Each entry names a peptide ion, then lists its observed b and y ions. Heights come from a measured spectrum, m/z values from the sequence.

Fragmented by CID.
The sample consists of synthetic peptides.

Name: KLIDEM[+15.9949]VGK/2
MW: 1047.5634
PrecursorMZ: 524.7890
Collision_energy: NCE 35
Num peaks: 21
147.1128 1 y(1)
204.1343 6 y(2)
242.1863 9 b(2)
290.1440 1 y(5)++
300.1736 1 b(5)++
303.2027 5 y(3)
347.6574 1 y(6)++
355.2704 8 b(3)
404.1995 1 y(7)++
423.2255 1 b(7)++
450.2381 8 y(4)
451.7362 2 b(8)++
470.2973 39 b(4)
579.2807 45 y(5)
599.3399 5 b(5)
694.3076 35 y(6)
746.3753 5 b(6)
807.3917 100 y(7)
845.4437 12 b(7)
902.4652 14 b(8)
920.4758 95 y(8)

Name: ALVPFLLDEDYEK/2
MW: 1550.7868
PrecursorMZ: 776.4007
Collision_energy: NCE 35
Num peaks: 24
276.1554 1 y(2)
284.1969 4 b(3)
381.2496 1 b(4)
439.2187 1 y(3)
528.3181 1 b(5)
554.2457 1 y(4)
586.2795 1 y(9)++
634.8059 100 y(10)++
641.4021 4 b(6)
683.2883 2 y(5)
684.3401 19 y(11)++
740.8821 1 y(12)++
754.4861 4 b(7)
798.3152 7 y(6)
869.5131 1 b(8)
911.3993 7 y(7)
998.5557 1 b(9)
1024.4833 4 y(8)
1113.5826 1 b(10)
1171.5518 1 y(9)
1268.6045 36 y(10)
1276.6460 1 b(11)
1367.6730 2 y(11)
1405.6886 1 b(12)

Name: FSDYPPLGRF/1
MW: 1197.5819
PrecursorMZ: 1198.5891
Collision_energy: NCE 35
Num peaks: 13
379.2088 1 y(3)
492.2929 1 y(4)
513.1980 1 b(4)
589.3456 2 y(5)
610.2507 1 b(5)
686.3984 8 y(6)
707.3035 1 b(6)
820.3876 1 b(7)
849.4617 100 y(7)
877.4091 1 b(8)
964.4887 3 y(8)
1033.5101 4 b(9)
1051.5208 12 y(9)

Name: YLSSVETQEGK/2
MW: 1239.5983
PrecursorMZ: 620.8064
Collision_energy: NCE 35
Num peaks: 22
204.1343 2 y(2)
277.1547 24 b(2)
333.1768 3 y(3)
346.1665 1 y(6)++
364.1867 7 b(3)
395.7007 1 y(7)++
451.2187 1 b(4)
461.2354 4 y(4)
482.7327 5 y(9)++
539.2748 2 y(10)++
550.2871 11 b(5)
562.2831 10 y(5)
679.3297 3 b(6)
691.3257 44 y(6)
780.3774 2 b(7)
790.3941 11 y(7)
877.4261 19 y(8)
908.4360 2 b(8)
964.4582 100 y(9)
1037.4786 4 b(9)
1077.5422 2 y(10)
1094.5000 1 b(10)

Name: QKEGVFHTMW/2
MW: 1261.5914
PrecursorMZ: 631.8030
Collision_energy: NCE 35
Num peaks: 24
205.0972 51 y(1)
257.1608 5 b(2)
336.1376 21 y(2)
345.1845 5 b(6)++
361.1600 2 y(5)++
386.2034 11 b(3)
410.6942 7 y(6)++
437.1853 12 y(3)
439.2049 2 y(7)++
443.2249 8 b(4)
464.2378 8 b(8)++
503.7262 6 y(8)++
529.7581 100 b(9)++
542.2933 15 b(5)
574.2442 46 y(4)
689.3617 13 b(6)
721.3126 61 y(5)
820.3810 8 y(6)
826.4206 11 b(7)
877.4025 31 y(7)
927.4683 8 b(8)
1006.4451 55 y(8)
1058.5088 26 b(9)
1134.5400 1 y(9)

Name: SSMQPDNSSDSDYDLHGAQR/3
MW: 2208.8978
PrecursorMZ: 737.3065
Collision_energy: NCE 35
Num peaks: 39
216.1217 1 y(4)++
284.6512 1 y(5)++
303.1775 1 y(2)
306.1118 1 b(3)
341.1932 1 y(6)++
374.2146 1 y(3)
431.2361 1 y(4)
434.1704 4 b(4)
480.2383 1 y(8)++
531.2231 1 b(5)
537.7518 1 y(9)++
568.2950 1 y(5)
581.2678 1 y(10)++
638.7812 1 y(11)++
646.2501 1 b(6)
681.3791 1 y(6)
682.2973 2 y(12)++
725.8133 7 y(13)++
760.2930 1 b(7)
782.8348 2 y(14)++
796.4060 1 y(7)
840.3483 2 y(15)++
847.3251 1 b(8)
888.8746 100 y(16)++
918.8525 1 b(17)++
934.3571 1 b(9)
952.9039 5 y(17)++
954.3710 1 b(18)++
959.4694 1 y(8)
1018.4003 2 b(19)++
1018.4241 2 y(18)++
1049.3840 1 b(10)
1061.9402 1 y(19)++
1074.4963 1 y(9)
1136.4160 1 b(11)
1161.5283 1 y(10)
1251.4430 1 b(12)
1276.5553 1 y(11)
1529.5333 1 b(14)

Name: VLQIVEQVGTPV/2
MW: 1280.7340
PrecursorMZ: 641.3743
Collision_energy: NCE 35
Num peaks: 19
213.1598 2 b(2)
215.1390 45 y(2)
316.1867 4 y(3)
341.2183 8 b(3)
373.2082 9 y(4)
454.3024 15 b(4)
472.2766 12 y(5)
553.3708 62 b(5)
600.3351 39 y(6)
682.4134 42 b(6)
729.3777 74 y(7)
810.4720 20 b(7)
828.4462 10 y(8)
909.5404 33 b(8)
941.5302 7 y(9)
966.5618 6 b(9)
1067.6095 100 b(10)
1069.5887 3 y(10)
1164.6624 1 b(11)

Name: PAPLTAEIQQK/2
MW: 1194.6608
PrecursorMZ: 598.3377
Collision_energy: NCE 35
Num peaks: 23
169.0972 1 b(2)
266.1499 1 b(3)
275.1714 1 y(2)
323.1819 1 y(5)++
379.2340 2 b(4)
403.2299 2 y(3)
409.2243 1 y(7)++
465.7664 1 y(8)++
480.2816 3 b(5)
514.2928 100 y(9)++
516.3140 4 y(4)
549.8113 5 y(10)++
551.3188 2 b(6)
645.3566 4 y(5)
680.3614 2 b(7)
716.3937 7 y(6)
793.4454 3 b(8)
817.4414 13 y(7)
921.5040 2 b(9)
930.5255 2 y(8)
1027.5782 25 y(9)
1049.5626 1 b(10)
1098.6154 1 y(10)

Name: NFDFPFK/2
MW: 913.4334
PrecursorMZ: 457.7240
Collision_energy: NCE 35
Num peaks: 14
147.1128 2 y(1)
262.1186 33 b(2)
269.6548 1 y(4)++
294.1812 2 y(2)
327.1683 1 y(5)++
377.1456 3 b(3)
391.2340 10 y(3)
400.7025 8 y(6)++
524.2140 3 b(4)
538.3024 13 y(4)
621.2667 1 b(5)
653.3293 100 y(5)
768.3351 2 b(6)
800.3978 6 y(6)

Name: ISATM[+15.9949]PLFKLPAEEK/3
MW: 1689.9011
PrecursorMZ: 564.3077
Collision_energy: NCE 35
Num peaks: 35
201.1234 6 b(2)
203.1026 1 y(3)++
272.1605 1 b(3)
276.1554 2 y(2)
287.1476 1 y(5)++
343.6896 1 y(6)++
373.2082 1 b(4)
405.1980 1 y(3)
407.7371 1 y(7)++
476.2351 1 y(4)
481.2713 1 y(8)++
503.2755 1 b(9)++
520.2436 2 b(5)
559.8176 1 b(10)++
573.2878 2 y(5)
586.3397 2 y(10)++
608.3439 1 b(11)++
617.2963 1 b(6)
643.8625 1 b(12)++
659.8574 4 y(11)++
686.3719 1 y(6)
708.3838 3 b(13)++
710.3812 15 y(12)++
730.3804 1 b(7)
745.8998 100 y(13)++
772.9051 1 b(14)++
789.4158 75 y(14)++
814.4669 1 y(7)
877.4488 1 b(8)
961.5353 1 y(8)
1005.5438 1 b(9)
1118.6278 1 b(10)
1171.6721 1 y(10)
1215.6805 1 b(11)
1286.7177 1 b(12)

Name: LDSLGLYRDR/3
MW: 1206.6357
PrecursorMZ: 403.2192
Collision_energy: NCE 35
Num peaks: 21
175.1190 1 y(1)
223.6271 1 y(3)++
229.1183 15 b(2)
290.1459 1 y(2)
305.1588 1 y(4)++
316.1503 1 b(3)
361.7008 1 y(5)++
390.2116 23 y(6)++
429.2344 1 b(4)
446.2470 1 y(3)
446.7536 5 y(7)++
459.7558 1 b(8)++
486.2558 1 b(5)
490.2696 100 y(8)++
517.2693 1 b(9)++
547.7831 48 y(9)++
599.3399 1 b(6)
609.3104 1 y(4)
722.3944 1 y(5)
762.4033 1 b(7)
779.4158 1 y(6)

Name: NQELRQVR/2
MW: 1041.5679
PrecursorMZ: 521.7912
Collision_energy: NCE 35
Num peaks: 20
175.1190 33 y(1)
243.1088 23 b(2)
274.1874 9 y(2)
279.6772 1 y(4)++
321.1719 2 b(5)++
336.2192 100 y(5)++
372.1514 17 b(3)
385.2012 10 b(6)++
400.7405 11 y(6)++
402.2459 27 y(3)
434.7354 4 b(7)++
464.7698 15 y(7)++
485.2354 6 b(4)
558.3470 3 y(4)
641.3365 12 b(5)
671.4311 7 y(5)
769.3951 14 b(6)
800.4737 4 y(6)
868.4636 56 b(7)
928.5323 1 y(7)